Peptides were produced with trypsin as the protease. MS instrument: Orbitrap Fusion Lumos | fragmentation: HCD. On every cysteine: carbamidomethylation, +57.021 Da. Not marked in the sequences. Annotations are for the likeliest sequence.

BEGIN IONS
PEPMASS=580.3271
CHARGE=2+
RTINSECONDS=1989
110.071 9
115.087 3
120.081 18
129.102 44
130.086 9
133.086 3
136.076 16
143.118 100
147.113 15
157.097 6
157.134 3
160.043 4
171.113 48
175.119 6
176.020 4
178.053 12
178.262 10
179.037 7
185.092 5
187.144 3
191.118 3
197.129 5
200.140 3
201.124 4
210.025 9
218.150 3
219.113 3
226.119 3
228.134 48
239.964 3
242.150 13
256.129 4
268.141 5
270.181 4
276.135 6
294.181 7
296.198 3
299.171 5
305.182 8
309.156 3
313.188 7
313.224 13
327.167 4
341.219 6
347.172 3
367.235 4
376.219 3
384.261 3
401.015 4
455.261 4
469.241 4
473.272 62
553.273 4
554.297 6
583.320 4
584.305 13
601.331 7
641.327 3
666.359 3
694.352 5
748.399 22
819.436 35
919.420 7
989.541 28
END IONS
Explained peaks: y1 +K = 147.113, y2 +A = 218.150, y3 +S = 305.182, y4 +A = 376.219, y5 +P = 473.272, y6 +Q = 601.331, y7 +F = 748.399, y8 +A = 819.436, y10 +GL = 989.541, b2 +AV = 171.113, b3 +G = 228.134, b4 +L = 341.219, y1-18 = 129.102, y1-17 = 130.086, y2-17 = 201.124, y5-18 = 455.261, y6-18 = 583.320, y6-17 = 584.305, a2 = 143.118, a3 = 200.140, a4 = 313.224, internal VG = 157.097, internal AF-28 = 191.118, internal AF = 219.113, internal QP = 226.119, internal GLA = 242.150, internal PAS = 256.129, internal VGL = 270.181, internal FQ = 276.135, internal PASA = 327.167, internal AFQ = 347.172, immonium F = 120.081
Candidate sequences:
1) AVGLAFQPASAK, probability 99%
Modifications: none; Formula: C53H86N14O15; Monoisotopic mass: 1158.6397 Da; Bond coverage: 10 of 11; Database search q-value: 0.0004; Precursor neutral mass: 1158.640 Da; Order not fixed by the main ion series: A1-V2